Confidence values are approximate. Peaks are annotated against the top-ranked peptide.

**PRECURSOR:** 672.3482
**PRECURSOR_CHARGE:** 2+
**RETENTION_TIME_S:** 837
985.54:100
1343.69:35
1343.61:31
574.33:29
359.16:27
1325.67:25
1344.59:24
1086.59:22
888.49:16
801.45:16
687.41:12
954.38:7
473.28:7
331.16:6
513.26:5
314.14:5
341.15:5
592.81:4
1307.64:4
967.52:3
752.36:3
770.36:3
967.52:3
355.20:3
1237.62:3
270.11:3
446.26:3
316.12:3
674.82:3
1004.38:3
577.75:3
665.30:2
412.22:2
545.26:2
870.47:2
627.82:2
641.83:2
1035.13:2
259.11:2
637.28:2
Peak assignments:
y4	473.28
y5	574.33
y6	687.41
y7	801.45
y8	888.49
y9	985.54
y10	1086.59
b4	359.16
b8	770.36
y8-H2O	870.47
y9-H2O	967.52
y12-H2O++	627.82
b4-H2O	341.15
b8-H2O	752.36
a4	331.16
p	1343.69
int(PSNL)	412.22
Possible peptides:
* AADTPSNLTANLR, firm
PTMs: none
Matched intensity: 67%
Bonds covered: 7 of 12
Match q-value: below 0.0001
Observed mass: 1342.682 Da

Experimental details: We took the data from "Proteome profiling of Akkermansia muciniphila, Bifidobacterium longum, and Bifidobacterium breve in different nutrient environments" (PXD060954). Material from Akkermansia muciniphila ATCC BAA-835 was analysed. Recorded for this sample: strain: ATCC BAA-835; treatment: monoculture; medium: BHI base medium; material: cell pellet; time: 24 h. Peptides were generated by digestion with trypsin. Instrument used: timsTOF Pro.